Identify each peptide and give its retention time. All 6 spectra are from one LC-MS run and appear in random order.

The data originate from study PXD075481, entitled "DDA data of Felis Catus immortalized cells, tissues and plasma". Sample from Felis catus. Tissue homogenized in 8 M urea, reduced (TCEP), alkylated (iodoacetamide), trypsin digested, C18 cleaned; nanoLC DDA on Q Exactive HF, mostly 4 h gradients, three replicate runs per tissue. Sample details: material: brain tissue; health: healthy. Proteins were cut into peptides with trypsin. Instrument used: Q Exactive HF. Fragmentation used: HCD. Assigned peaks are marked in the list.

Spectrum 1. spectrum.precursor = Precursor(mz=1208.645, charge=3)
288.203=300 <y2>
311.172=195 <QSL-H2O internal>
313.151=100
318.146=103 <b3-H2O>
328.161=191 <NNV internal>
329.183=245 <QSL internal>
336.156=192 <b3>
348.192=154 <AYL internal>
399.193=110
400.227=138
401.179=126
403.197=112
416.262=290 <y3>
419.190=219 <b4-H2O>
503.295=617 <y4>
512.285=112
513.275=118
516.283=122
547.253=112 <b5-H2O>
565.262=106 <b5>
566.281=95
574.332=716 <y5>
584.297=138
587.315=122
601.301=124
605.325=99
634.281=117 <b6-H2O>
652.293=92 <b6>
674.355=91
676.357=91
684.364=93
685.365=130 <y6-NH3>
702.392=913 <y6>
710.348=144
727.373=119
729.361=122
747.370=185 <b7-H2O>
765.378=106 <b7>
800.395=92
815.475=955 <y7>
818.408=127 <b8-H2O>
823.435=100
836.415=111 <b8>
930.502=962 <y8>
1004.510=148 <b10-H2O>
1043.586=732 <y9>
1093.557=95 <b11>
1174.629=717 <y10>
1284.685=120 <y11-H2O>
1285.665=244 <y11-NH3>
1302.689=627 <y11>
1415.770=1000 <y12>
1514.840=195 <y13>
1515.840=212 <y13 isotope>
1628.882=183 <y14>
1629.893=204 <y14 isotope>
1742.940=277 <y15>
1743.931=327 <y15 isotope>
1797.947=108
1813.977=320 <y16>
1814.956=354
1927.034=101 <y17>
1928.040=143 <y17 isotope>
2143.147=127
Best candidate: AYTTQSLASVAYLINTLANNVLQMLDIQASQLR
Assignment confidence: 0.99
tR = 246.2 min

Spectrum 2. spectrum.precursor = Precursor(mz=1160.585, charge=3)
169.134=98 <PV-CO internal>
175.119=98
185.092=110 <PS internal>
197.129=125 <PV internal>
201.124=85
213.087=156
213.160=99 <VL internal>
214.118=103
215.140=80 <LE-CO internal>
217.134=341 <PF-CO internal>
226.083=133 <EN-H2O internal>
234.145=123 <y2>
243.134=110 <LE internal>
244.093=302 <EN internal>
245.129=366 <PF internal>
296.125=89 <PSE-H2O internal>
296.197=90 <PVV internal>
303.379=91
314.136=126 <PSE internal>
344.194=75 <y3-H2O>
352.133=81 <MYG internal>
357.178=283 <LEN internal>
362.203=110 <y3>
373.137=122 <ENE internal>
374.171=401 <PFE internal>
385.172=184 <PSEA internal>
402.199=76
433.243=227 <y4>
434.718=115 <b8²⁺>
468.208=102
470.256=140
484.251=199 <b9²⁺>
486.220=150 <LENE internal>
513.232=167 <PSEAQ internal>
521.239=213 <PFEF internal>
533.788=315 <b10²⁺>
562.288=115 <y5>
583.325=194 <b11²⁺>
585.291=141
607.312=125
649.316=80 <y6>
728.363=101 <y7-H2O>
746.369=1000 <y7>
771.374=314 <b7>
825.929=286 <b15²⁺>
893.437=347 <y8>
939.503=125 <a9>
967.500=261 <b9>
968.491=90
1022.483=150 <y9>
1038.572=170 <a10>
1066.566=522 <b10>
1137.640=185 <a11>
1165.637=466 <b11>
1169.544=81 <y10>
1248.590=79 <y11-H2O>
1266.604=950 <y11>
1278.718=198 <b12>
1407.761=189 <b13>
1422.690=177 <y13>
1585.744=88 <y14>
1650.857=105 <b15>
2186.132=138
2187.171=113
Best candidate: SAIRDNNPVVVLENELMYGVPFEFPSEAQSK
Assignment confidence: 0.99
tR = 160.8 min

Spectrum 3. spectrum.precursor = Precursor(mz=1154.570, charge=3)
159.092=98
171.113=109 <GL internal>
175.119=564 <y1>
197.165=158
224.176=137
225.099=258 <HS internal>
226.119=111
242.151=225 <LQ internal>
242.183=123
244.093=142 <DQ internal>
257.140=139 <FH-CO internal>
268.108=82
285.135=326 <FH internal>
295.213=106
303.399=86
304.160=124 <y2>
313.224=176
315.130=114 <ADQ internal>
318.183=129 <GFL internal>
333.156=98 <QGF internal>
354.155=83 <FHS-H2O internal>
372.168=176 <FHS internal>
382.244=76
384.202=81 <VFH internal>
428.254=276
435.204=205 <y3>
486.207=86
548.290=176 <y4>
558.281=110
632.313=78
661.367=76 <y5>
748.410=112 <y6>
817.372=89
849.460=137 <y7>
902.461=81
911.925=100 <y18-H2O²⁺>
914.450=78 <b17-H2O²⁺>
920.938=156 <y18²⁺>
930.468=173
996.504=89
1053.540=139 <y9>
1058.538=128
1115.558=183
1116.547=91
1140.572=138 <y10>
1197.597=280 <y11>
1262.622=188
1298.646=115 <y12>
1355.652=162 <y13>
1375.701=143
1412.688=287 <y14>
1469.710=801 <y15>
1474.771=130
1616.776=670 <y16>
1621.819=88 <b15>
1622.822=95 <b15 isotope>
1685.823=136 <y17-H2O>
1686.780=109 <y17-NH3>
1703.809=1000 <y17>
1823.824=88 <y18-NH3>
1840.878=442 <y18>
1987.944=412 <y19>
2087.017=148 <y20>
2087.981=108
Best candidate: ALADQC[Carbamidomethyl]TGLQGFLVFHSFGGGTGSGFTSLLMER
Assignment confidence: 0.99
tR = 139.6 min

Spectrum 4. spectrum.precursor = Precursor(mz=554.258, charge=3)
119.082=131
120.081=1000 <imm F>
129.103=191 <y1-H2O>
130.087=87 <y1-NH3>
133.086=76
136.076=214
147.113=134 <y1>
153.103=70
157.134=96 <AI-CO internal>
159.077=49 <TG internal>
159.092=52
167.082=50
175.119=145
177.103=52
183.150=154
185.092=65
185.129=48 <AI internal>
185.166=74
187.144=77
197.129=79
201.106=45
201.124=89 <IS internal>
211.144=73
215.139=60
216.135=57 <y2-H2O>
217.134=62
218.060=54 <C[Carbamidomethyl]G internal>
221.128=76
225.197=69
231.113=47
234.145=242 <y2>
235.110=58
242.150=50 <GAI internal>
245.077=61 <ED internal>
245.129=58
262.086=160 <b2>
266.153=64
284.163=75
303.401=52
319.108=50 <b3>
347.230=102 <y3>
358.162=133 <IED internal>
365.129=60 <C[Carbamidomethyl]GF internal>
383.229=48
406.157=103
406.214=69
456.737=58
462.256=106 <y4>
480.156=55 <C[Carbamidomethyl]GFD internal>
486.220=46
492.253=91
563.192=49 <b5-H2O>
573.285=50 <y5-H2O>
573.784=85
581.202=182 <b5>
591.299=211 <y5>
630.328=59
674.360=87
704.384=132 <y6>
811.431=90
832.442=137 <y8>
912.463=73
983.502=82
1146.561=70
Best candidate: TC[Carbamidomethyl]GFDFTGAIEDISK
Assignment confidence: 0.99
tR = 102.6 min

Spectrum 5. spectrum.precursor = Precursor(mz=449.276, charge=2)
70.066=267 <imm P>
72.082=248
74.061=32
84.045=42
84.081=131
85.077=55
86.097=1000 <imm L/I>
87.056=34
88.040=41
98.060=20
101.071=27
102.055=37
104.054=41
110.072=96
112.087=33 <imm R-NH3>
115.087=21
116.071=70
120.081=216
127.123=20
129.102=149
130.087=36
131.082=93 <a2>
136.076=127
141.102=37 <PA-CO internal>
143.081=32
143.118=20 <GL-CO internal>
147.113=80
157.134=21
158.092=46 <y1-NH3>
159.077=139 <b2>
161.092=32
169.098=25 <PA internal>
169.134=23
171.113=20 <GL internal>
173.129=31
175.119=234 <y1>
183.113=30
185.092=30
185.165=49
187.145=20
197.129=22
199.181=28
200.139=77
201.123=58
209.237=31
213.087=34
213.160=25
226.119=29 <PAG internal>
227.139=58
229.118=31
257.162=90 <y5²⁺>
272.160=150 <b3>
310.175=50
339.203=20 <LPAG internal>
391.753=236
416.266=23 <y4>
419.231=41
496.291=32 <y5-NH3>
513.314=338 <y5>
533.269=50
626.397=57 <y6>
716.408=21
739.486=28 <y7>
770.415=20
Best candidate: SALLPAGLR
Assignment confidence: 0.99
tR = 53.1 min

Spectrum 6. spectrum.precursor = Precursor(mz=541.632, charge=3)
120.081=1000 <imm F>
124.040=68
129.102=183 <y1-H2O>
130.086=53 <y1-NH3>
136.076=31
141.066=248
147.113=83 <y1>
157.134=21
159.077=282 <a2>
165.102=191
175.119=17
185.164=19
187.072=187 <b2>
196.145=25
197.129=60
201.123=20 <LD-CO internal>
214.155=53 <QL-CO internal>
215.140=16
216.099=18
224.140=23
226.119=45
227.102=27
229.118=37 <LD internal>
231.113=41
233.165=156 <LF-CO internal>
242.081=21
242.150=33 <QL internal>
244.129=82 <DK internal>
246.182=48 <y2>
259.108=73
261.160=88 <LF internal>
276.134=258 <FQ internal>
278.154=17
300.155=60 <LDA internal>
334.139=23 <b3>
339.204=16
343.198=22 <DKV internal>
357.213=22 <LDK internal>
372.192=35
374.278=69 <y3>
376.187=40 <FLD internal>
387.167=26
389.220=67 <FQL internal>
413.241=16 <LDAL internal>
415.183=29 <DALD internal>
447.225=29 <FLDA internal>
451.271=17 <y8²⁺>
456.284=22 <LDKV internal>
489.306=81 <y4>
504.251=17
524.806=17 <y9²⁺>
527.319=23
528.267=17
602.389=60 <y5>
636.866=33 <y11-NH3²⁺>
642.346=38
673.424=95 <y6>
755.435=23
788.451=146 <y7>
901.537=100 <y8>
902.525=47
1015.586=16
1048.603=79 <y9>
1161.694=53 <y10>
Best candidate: GEFQLFLDALDKVK
Assignment confidence: 0.99
tR = 129.1 min